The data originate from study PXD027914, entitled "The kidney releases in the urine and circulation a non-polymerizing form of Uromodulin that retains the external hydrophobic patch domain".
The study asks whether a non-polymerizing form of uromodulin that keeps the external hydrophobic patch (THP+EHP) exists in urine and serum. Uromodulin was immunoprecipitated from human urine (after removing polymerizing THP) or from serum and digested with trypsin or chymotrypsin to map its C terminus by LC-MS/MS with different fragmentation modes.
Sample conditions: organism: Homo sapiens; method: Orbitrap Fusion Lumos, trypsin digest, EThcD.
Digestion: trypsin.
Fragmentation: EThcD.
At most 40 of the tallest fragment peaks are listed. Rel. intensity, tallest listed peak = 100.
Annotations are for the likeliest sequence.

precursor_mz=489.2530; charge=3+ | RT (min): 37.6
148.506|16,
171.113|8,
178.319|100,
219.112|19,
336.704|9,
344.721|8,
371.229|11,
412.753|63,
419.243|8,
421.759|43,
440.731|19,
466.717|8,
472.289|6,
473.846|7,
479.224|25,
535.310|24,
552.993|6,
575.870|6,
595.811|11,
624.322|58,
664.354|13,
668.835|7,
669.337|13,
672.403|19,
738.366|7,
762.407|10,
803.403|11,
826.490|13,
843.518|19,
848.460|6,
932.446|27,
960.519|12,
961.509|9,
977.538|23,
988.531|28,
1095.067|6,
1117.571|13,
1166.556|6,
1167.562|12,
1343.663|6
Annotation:
219.112  b2+
479.224  c5+
535.310  z5+
595.811  y11++
624.322  y12++
664.354  z6+
668.835  c13++
803.403  c8+
932.446  c9+
988.531  z9+
1117.571  z10+
1166.556  c11+
Possible sequences:
* FAGGENPIEHPAVK (prob. 99%)
PTMs: none; Molecular formula: C66H100N18O20; Monoisotopic mass: 1464.7361 Da; Precursor error: +0.7 ppm; Explained intensity: 34%; Backbone bonds with an ion: 8 of 13; Stretches of unproven order: F1-A2, N6-I8, H10-P11, A12-V13